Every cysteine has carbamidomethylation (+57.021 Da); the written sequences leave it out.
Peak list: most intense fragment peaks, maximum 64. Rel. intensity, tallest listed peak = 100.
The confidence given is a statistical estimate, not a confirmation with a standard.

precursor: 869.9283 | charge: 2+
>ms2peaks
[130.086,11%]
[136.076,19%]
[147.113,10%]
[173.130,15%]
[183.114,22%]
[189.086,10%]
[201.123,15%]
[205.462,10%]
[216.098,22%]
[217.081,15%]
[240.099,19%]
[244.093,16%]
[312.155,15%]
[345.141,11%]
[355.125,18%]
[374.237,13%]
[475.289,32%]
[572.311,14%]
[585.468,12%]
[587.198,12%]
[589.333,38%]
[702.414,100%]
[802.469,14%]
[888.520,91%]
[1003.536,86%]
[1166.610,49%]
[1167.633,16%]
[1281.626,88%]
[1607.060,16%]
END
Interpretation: LSEQDYDSVLNTNLK [almost certain]
Molecular formula: C74H119N19O29
Explained intensity: 85%
Cleavages seen: 10 of 14
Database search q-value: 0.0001
Protein match: (3R)-3-hydroxyacyl-CoA dehydrogenase (LOC113494539, A0A7E5VKA9)
Residues: 110-124
Order not shown by the fragments: L1-S2, E3-Q4, S8-V9, N13-L14
Peaks accounted for: 702.414 (y(6)) | 888.520 (y(8)) | 1281.626 (y(11)) | 1003.536 (y(9)) | 1166.610 (y(10)) | 589.333 (y(5)) | 475.289 (y(4)) | 183.114 (b(2)-H2O) | 216.098 (NT internal) | 136.076 (Imm-Y) | 244.093 (QD internal) | 217.081 (SE internal) | 312.155 (b(3)-H2O) | 173.130 (a(2)) | 201.123 (b(2)) | 572.311 (y(5)-NH3) | 374.237 (y(3)) | 345.141 (SEQ internal) | 130.086 (y(1)-NH3) | 189.086 (SE-CO internal) | 147.113 (y(1))

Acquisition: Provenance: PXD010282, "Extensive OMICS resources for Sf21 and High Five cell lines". The study covers Spodoptera frugiperda and Trichoplusia ni. Experimental condition: strain: High Five; material: cells; extract: tryptic peptides, high pH reversed-phase prefractionated; method: MaxQuant Andromeda peak list, HCD FTMS. Proteins were proteolysed with trypsin. The software merged each recognised isotope cluster into one peak at charge 1.